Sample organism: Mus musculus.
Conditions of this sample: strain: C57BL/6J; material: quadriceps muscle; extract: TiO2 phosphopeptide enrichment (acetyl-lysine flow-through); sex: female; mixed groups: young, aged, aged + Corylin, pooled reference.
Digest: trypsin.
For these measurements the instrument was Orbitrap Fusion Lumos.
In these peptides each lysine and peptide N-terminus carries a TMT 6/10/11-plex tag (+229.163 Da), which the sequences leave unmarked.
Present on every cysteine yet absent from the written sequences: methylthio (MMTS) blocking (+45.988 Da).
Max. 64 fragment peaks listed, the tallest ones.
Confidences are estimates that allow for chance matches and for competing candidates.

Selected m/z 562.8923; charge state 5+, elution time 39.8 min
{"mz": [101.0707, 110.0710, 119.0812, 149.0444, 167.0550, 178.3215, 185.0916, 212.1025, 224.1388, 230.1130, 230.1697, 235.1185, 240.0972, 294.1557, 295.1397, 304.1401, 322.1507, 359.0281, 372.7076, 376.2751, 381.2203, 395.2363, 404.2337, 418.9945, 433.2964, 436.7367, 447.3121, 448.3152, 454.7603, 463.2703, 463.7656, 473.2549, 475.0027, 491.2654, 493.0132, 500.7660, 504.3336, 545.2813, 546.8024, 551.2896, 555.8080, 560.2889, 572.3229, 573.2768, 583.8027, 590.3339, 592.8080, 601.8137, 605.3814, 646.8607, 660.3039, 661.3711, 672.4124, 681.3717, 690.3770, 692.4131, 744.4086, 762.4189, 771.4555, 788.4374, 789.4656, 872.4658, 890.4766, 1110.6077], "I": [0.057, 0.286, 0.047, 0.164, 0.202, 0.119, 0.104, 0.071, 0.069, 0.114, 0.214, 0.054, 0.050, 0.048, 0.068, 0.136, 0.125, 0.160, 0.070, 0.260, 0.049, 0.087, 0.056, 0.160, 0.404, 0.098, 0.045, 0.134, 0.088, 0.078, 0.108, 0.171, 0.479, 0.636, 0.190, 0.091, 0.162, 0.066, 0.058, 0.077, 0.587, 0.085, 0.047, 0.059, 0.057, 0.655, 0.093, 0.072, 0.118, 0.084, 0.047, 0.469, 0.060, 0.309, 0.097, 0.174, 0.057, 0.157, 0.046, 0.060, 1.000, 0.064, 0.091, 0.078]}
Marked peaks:
y1 +K	376.2751
y2 +G	433.2964
y3 +A	504.3336
y4 +T	605.3814
y5 +S	692.4131
y6 +P	789.4656
y6^2	395.2363
y7^2 +H	463.7656
y9 +PS	1110.6077
y9^2	555.8080
b2 +SS	404.2337
b3 +S	491.2654
b4 +V	590.3339
b5 +A	661.3711
b6 +T	762.4189
b7 +Q	890.4766
y6-H2O	771.4555
y7-H2O^2	454.7603
y9-H2O^2	546.8024
y11-H3PO4^2	646.8607
y12-H3PO4^2	690.3770
b3-H2O	473.2549
b4-H2O	572.3229
b6-H2O	744.4086
b7-H2O	872.4658
a3	463.2703
internal-PS	185.0916
internal-TQ-H2O	212.1025
internal-TQ	230.1130
internal-HP	235.1185
internal-PSH-H2O	304.1401
internal-PSH	322.1507
immonium Q	101.0707
immonium H	110.0710
cleaved tag	230.1697
What it could be: {"SSSVATQQTTLSS(+79.97)IPSHPSTAGK": "toss-up", "SSSVATQQT(+79.97)TLSSIPSHPSTAGK": "long shot", "SSSVATQQTTLS(+79.97)SIPSHPSTAGK": "long shot"}
Neutral mass: 2809.425 Da